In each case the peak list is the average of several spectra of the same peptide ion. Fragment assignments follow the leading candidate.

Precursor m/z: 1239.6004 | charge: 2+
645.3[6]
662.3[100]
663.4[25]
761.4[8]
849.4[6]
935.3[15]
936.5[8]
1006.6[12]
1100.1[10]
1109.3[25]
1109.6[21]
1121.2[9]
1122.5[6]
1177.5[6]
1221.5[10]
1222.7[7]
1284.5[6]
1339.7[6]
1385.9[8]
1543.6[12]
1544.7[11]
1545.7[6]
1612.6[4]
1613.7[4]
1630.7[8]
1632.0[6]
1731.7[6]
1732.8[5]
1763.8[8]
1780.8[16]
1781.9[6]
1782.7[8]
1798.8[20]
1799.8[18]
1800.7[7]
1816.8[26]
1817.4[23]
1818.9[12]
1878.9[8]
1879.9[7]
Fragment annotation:
662.3: y5
761.4: y6
1006.6: y9
1284.5: y11
1385.9: y12
1731.7: y16
1878.9: y17
1109.3: y20^2
1816.8: b17
645.3: y5-NH3
1100.1: y20-H2O^2
1177.5: b11-NH3
1339.7: b12-H2O
1798.8: b17-H2O
935.3: y8 or b8
1543.6: y14 or b14
1630.7: y15 or b15
663.4: y5 iso1
1732.8: y16 iso1
1879.9: y17 iso1
Putative IDs:
1) FNPQLFTSGTTYDASSVPLYNR	99%
Mods: none
Monoisotopic mass: 2477.1863 Da
Intensity explained: 62%
Source protein: Dipeptide-binding protein (dppA, P23847)
Species: Escherichia coli
Stretches of unproven order: F1-N2, P3-L5, T7-T10, Y12-D13, A14-S16, P18-R22

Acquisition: The sample originates from Escherichia coli. Frag. method: CID. MS2 resolution: low (0.5 m/z tolerance).